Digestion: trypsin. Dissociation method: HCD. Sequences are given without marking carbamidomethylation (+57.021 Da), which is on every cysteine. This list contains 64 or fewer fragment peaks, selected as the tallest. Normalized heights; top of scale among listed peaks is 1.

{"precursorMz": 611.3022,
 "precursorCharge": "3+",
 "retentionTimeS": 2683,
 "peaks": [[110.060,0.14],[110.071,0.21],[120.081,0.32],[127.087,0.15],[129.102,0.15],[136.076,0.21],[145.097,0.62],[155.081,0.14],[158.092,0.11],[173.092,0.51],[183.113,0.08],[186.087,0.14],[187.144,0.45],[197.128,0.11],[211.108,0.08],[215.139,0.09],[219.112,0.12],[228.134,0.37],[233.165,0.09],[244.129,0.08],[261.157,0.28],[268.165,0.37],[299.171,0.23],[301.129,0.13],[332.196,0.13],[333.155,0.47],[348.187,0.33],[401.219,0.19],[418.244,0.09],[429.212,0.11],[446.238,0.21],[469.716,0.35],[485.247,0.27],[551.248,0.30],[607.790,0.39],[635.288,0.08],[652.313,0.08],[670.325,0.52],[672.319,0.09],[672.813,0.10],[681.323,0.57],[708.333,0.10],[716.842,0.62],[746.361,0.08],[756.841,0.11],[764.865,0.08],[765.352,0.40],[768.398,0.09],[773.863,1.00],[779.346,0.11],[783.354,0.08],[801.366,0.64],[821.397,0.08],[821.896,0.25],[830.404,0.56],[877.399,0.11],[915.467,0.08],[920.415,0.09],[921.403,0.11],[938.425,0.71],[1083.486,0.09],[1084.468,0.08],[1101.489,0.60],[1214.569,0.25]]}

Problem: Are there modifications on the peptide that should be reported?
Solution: No reportable modification.

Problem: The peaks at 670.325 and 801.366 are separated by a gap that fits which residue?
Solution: gap=131.041; residue=methionine (M); residue mass=131.040

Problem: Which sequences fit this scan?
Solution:
1) ATLNAFLYHMGQHSNK (near certain)

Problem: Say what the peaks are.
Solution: y2 at 261.157, y3 at 348.187, y4 at 485.247, y6 at 670.325, y7 at 801.366, y8 at 938.425, y8++ at 469.716, y9 at 1101.489, y9++ at 551.248, y10 at 1214.569, y10++ at 607.790, y11++ at 681.323, y12++ at 716.842, y13++ at 773.863, y14++ at 830.404, b2 at 173.092, y1-H2O at 129.102, y2-NH3 at 244.129, y6-H2O at 652.313, y7-H2O at 783.354, y8-H2O at 920.415, y8-NH3 at 921.403, y9-H2O at 1083.486, y9-NH3 at 1084.468, y11-H2O++ at 672.319, y11-NH3++ at 672.813, y12-NH3++ at 708.333, y13-H2O++ at 764.865, y13-NH3++ at 765.352, y14-H2O++ at 821.397, y14-NH3++ at 821.896, b2-H2O at 155.081, b3-H2O at 268.165, a2 at 145.097, int NA-CO at 158.092, int NA at 186.087, int TL-CO at 187.144, int TL-H2O at 197.128, int TL at 215.139, int AF at 219.112, int LN at 228.134, int LNA at 299.171, int YH at 301.129, int AFL at 332.196, int NAF at 333.155, int LNAF at 446.238, immonium H at 110.071, immonium F at 120.081, immonium Y at 136.076